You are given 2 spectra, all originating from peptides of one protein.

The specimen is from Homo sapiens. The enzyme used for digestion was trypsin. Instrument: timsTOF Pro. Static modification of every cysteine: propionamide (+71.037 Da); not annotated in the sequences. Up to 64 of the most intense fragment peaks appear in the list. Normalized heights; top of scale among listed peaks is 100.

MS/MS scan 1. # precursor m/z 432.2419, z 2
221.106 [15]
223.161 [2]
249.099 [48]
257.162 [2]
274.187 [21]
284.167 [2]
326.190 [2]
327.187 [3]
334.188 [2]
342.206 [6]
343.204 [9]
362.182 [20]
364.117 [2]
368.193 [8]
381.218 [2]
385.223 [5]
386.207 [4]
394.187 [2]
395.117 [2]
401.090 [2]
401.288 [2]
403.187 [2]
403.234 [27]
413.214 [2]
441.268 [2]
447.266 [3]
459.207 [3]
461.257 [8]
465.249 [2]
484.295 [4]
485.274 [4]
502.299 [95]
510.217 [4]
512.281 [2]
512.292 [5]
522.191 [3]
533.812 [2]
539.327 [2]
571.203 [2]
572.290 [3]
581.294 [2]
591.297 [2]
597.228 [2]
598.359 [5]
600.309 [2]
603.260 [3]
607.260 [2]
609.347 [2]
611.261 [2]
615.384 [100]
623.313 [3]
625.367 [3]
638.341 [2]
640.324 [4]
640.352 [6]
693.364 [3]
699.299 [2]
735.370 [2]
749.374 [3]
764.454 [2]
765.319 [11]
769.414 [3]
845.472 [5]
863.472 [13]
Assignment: (pyro)-QHLVEVR (99%)
Fragment annotation: a2 (221.106); b2 (249.099); y2-NH3 (257.162); y2 (274.187); a3 (334.188); int LVE (342.206); b3 (362.182); y3-H2O (385.223); y3-NH3 (386.207); y3 (403.234); int LVEV (441.268); b4 (461.257); y4-H2O (484.295); y4-NH3 (485.274); y4 (502.299); b5-H2O (572.290); y5-NH3 (598.359); y5 (615.384); prec (863.472)

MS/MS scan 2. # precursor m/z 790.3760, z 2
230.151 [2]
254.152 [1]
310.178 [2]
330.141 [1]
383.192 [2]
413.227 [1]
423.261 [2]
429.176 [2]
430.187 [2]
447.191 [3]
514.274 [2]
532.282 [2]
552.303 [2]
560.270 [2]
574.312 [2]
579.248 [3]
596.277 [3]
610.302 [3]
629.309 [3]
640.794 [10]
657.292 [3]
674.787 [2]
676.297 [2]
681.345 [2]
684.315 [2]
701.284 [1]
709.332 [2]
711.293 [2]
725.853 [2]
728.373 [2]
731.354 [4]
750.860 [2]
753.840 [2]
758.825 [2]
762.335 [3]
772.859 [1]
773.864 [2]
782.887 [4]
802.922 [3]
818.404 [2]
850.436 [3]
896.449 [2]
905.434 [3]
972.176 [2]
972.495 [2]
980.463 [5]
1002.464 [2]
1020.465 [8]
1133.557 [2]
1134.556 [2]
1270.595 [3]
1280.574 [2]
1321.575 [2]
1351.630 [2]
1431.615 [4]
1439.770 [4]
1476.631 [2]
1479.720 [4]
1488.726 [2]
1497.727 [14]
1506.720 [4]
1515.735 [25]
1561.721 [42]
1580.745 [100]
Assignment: EGLM(ox)LDSHEELYK (99%)
Fragment annotation: y2 (310.178); b4-CH4SO (383.192); y3 (423.261); b4-H2O (429.176); b4 (447.191); a5 (532.282); y4 (552.303); b5 (560.270); b10^2+ (579.248); y10^2+ (640.794); b6-H2O (657.292); y5 (681.345); y12^2+ (725.853); b7 (762.335); y6 (818.404); y7 (905.434); y8-H2O (1002.464); y8 (1020.465); y9 (1133.557); y9 isotope (1134.556); y10 (1280.574)

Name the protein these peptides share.
Cytoplasmic dynein 1 heavy chain 1 (DYNC1H1, Q14204).